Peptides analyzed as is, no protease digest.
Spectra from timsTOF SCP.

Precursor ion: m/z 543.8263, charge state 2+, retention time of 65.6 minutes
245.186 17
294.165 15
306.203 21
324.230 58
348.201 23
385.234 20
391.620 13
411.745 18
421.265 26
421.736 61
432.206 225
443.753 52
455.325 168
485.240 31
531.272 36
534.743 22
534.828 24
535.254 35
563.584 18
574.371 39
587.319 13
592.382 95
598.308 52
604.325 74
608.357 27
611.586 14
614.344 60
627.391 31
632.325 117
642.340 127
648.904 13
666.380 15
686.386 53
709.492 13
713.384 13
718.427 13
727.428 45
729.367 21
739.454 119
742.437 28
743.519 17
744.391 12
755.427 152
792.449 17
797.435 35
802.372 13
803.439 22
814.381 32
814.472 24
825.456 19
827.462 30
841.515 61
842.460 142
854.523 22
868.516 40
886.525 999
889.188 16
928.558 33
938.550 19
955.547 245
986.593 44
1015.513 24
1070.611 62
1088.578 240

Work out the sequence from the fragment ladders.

At charge 2+, a precursor m/z of 543.8263 gives a neutral mass of 1085.638 Da.

y-ion ladder, read starting at the C-terminus, from H2O plus a proton (19.018):
y2 245.186: +226.168 = a gap consistent with L/I + L/I
y4 455.325: +210.139 = a gap that may be L/I + P (this step gives no order)
y5 592.382: +137.057 = H
y6 739.454: +147.072 = F
y7 886.525: +147.071 = F
Step from the last y ion to MH+: 200.12 = a gap that may be L/I + S, or T + V (this step gives no order)

Reading the b ions from the N-terminus, with a proton (1.007) as the start:
b? 348.201: +347.194 = a gap (residues unknown)
b? 632.325: +284.124 = a gap that may be F + H (this step gives no order)
b? 729.367: +97.042 = P
b? 842.460: +113.093 = L/I
b? 955.547: +113.087 = L/I
Between the last b ion and the whole peptide (MH+ - H2O): 113.09 = L/I

What the steps support is [gap 200.12]FFHPLLL; they leave the rest open. Read L as L or I.

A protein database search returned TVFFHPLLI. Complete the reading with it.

200.12 = TV (calculated 200.116)
Peptide mass: 1085.627 Da (calculated).

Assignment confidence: 99%
Annotation:
y2	245.186
y4	455.325
y5	592.382
y6	739.454
y7	886.525
y7^2	443.753
b3	348.201
b5	632.325
b6	729.367
b7	842.460
b7^2	421.736
b8	955.547
a5	604.325
a7	814.472
precursor-H2O^2	534.828
internal-PLL	324.230
internal-FFH	432.206
internal-VFFH	531.272